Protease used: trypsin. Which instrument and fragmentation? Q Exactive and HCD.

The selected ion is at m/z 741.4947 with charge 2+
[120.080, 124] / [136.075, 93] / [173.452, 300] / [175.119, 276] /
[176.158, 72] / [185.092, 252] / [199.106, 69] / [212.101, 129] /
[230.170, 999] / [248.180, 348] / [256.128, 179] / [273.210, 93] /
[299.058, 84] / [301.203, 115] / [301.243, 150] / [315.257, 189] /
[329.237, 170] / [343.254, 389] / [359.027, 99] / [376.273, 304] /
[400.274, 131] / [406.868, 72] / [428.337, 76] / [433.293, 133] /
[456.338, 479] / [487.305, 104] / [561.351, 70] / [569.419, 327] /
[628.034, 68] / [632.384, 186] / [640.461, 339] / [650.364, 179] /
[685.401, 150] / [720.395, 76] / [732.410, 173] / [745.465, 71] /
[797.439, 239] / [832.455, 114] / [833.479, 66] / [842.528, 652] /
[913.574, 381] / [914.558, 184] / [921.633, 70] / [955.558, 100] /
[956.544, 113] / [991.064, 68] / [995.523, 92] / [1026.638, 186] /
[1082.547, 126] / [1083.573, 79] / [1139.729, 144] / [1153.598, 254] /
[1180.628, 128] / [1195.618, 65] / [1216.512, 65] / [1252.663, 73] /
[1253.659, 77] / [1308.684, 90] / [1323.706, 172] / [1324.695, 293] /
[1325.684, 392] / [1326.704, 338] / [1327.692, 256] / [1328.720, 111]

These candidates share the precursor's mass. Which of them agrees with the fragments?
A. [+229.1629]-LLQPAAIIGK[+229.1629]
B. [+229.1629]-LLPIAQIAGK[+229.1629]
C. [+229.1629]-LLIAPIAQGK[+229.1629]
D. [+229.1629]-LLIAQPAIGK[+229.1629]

C, namely [+229.1629]-LLIAPIAQGK[+229.1629].

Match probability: 99%
Fragment annotation: 230.170 = whole tag | 315.257 = a1 | 343.254 = b1 | 376.273 = y1 | 428.337 = a2 | 433.293 = y2 | 456.338 = b2 | 561.351 = y3 | 569.419 = b3 | 632.384 = y4 | 640.461 = b4 | 745.465 = y5 | 842.528 = y6 | 913.574 = y7 | 921.633 = b7 | 1026.638 = y8 | 1139.729 = y9